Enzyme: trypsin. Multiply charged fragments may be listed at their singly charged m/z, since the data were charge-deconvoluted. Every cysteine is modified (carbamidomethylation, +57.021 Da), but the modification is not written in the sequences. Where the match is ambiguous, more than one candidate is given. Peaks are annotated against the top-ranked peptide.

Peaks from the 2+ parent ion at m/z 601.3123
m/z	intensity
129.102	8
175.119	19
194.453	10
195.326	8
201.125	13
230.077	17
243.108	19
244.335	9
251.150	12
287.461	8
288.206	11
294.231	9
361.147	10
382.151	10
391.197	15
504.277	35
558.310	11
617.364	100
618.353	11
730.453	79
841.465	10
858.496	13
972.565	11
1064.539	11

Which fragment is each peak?
175.119 -> y1 +R | 391.197 -> y3 +SE | 504.277 -> y4 +L | 617.364 -> y5 +I | 730.453 -> y6 +I | 858.496 -> y7 +Q | 972.565 -> y8 +N | 230.077 -> b2 +DN | 841.465 -> y7-NH3 | 201.125 -> int. LS | 243.108 -> int. NQ

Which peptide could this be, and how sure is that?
{"DNNQIILSER": "very strong"}

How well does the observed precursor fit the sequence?
Theoretical m/z = 601.3122, thus error = +0.2 ppm.